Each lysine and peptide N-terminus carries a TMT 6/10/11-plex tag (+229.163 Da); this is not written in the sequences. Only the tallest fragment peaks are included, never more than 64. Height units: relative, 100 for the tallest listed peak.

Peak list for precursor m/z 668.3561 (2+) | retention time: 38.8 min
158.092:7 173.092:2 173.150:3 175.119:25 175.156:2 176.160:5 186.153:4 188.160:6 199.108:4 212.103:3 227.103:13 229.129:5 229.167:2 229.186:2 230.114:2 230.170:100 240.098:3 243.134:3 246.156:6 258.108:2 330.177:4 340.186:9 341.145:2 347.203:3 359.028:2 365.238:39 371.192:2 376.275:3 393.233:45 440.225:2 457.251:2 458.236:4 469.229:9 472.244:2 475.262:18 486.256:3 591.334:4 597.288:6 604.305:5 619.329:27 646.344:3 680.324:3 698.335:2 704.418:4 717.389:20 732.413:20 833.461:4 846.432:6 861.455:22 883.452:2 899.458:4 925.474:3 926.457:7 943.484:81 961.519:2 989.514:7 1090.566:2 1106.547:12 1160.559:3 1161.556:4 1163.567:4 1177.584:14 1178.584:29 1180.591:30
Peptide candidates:
- YPELEQTAR (confidence 0.99)
Mods: only the fixed ones | Calculated monoisotopic mass: 1334.7033 Da | Precursor error: -4.2 ppm | Explained intensity: 79% | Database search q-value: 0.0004 | Organism: Drosophila melanogaster
Assignments:
158.092 7 y1-NH3
173.092 2 int TA
173.150 3 ?
175.119 25 y1
175.156 2 ?
176.160 5 ?
186.153 4 ?
188.160 6 ?
199.108 4 int PE-CO
212.103 3 int QT-H2O
227.103 13 int PE
229.129 5 y2-NH3
229.167 2 ?
229.186 2 ?
230.114 2 int QT
230.170 100 whole tag
240.098 3 int EQ-H2O
243.134 3 int EL
246.156 6 y2
258.108 2 int EQ
330.177 4 y3-NH3
340.186 9 int PEL
341.145 2 ?
347.203 3 y3
359.028 2 ?
365.238 39 a1
371.192 2 int LEQ
376.275 3 ?
393.233 45 b1
440.225 2 ?
457.251 2 y4-H2O
458.236 4 y4-NH3
469.229 9 int PELE
472.244 2 y8++
475.262 18 y4
486.256 3 ?
591.334 4 a3
597.288 6 int PELEQ
604.305 5 y5
619.329 27 b3
646.344 3 ?
680.324 3 ?
698.335 2 int PELEQT
704.418 4 a4
717.389 20 y6
732.413 20 b4
833.461 4 a5
846.432 6 y7
861.455 22 b5
883.452 2 ?
899.458 4 ?
925.474 3 y8-H2O
926.457 7 y8-NH3
943.484 81 y8
961.519 2 a6
989.514 7 b6
1090.566 2 b7
1106.547 12 ?
1160.559 3 ?
1161.556 4 ?
1163.567 4 ?
1177.584 14 ?
1178.584 29 ?
1180.591 30 ?

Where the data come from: Source species: Drosophila melanogaster. Recorded for this sample: run type: fraction series; strain: w1118; material: thorax (skeletal muscle), male; mixed conditions: age 1 week and 8 weeks; fraction: 8. enzyme=trypsin. The peptide ions were fragmented by HCD; the mass spectrometer was Orbitrap Fusion.